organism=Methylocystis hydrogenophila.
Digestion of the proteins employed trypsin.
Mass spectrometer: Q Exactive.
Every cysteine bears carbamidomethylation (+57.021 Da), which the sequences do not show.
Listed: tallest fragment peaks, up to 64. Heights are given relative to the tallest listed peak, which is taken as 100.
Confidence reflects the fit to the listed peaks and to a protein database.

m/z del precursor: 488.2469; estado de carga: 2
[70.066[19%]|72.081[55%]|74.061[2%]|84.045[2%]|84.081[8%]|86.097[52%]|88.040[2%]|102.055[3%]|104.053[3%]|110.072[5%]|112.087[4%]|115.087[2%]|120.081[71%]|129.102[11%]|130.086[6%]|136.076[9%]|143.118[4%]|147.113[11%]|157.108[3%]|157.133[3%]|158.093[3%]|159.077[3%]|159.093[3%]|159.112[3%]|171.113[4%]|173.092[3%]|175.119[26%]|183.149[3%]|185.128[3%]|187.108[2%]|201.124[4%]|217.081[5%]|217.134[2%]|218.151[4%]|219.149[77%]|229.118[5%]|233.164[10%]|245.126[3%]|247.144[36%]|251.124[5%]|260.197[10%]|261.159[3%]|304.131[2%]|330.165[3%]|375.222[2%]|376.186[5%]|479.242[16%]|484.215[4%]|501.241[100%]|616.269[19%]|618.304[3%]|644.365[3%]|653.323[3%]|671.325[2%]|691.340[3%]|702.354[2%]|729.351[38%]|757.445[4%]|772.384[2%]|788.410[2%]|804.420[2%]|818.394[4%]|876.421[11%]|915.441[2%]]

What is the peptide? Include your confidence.
VFLDPNDR (confidence 99%)

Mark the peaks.
immonium P (70.07), immonium V (72.08), immonium L/I (86.10), immonium D (88.04), immonium R-17 (112.09), immonium F (120.08), y1-18 (157.11), y1-17 (158.09), y1 (175.12), internal-LD-28 (201.12), a2 (219.15), internal-LD (229.12), internal-FL-28 (233.16), b2 (247.14), y4^2+ (251.12), internal-FL (261.16), internal-FLD (376.19), precursor-18^2+ (479.24), y4-17 (484.22), y4 (501.24), y5 (616.27), y6 (729.35), y7 (876.42)